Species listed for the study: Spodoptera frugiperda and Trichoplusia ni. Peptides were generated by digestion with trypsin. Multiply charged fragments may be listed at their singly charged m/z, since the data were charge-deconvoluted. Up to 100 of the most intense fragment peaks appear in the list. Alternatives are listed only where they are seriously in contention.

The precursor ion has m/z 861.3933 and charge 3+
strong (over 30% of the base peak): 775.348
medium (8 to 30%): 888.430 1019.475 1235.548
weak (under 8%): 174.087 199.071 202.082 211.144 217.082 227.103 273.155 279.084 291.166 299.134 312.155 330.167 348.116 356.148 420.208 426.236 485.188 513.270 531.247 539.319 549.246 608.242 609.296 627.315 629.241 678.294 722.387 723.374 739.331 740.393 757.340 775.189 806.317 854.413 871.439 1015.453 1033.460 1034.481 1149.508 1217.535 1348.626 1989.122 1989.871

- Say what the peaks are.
  291.166 -> y3 | 420.208 -> y4 | 549.246 -> y5 | 678.294 -> y6 | 775.348 -> y7 | 888.430 -> y8 | 1019.475 -> y9 | 1235.548 -> y11 | 1348.626 -> y12 | 739.331 -> y13 2+ | 202.082 -> b2 | 299.134 -> b3 | 513.270 -> b5 | 627.315 -> b6 | 740.393 -> b7 | 871.439 -> b8 | 273.155 -> y3-H2O | 531.247 -> y5-H2O | 757.340 -> y7-H2O | 609.296 -> b6-H2O | 722.387 -> b7-H2O | 723.374 -> b7-NH3 | 854.413 -> b8-NH3 | 174.087 -> a2 | 199.071 -> internal-SE-H2O | 211.144 -> internal-PL | 217.082 -> internal-SE | 227.103 -> internal-PE | 279.084 -> internal-MM[+15.9949] | 312.155 -> internal-SEL-H2O | 330.167 -> internal-SEL | 356.148 -> internal-PEE | 426.236 -> internal-PLTN | 485.188 -> internal-PEEE | 539.319 -> internal-PLTNI | 629.241 -> internal-PEEEGS

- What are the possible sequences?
  - NSPLTNIMM[+15.9949]SELSEMIPEEEGSK (95%)

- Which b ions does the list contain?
  b2, b3, b5, b6, b7 and b8.

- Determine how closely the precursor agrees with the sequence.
  A theoretical m/z of 861.3939 puts the error at -0.7 ppm.